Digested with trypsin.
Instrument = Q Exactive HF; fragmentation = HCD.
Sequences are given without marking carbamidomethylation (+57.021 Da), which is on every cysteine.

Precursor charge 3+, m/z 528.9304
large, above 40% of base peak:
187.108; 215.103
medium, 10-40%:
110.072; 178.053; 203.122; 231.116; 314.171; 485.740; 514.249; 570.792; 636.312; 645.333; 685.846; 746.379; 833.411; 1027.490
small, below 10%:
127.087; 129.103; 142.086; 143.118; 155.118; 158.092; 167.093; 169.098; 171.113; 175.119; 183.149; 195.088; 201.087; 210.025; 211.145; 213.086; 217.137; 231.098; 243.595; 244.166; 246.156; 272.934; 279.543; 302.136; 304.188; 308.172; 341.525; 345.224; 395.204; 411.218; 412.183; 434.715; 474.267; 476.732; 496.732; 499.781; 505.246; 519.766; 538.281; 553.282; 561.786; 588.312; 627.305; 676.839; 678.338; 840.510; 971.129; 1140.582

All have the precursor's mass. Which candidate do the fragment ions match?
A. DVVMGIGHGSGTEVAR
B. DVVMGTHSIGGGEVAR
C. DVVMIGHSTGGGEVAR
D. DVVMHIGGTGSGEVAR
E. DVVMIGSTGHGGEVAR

C, peptide DVVMIGHSTGGGEVAR. How many b and y ions does each candidate match? 11 for A, 12 for B, 17 for C, 11 for D and 14 for E.

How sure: 0.99
Matched peaks:
  187.11 a2
  215.10 b2
  833.41 y9
  685.85 y14^2
  570.79 y12^2
  636.31 y13^2
  645.33 y7
  514.25 y11^2
  1027.49 y11
  746.38 y8
  485.74 y10^2
  314.17 b3
  110.07 imm(H)
  231.12 int. VM
  203.12 int. VM-28
  175.12 y1
  627.31 y13-18^2
  195.09 int. GH
  561.79 y12-18^2
  676.84 y14-18^2
  143.12 int. IG-28
  476.73 y10-18^2
  345.22 y3
  588.31 y6
  171.11 int. IG
  1140.58 y12
  158.09 y1-17
  308.17 int. IGH
  167.09 int. GH-28
  505.25 y11-18^2
  246.16 y2
  395.20 int. IGHS
  474.27 y4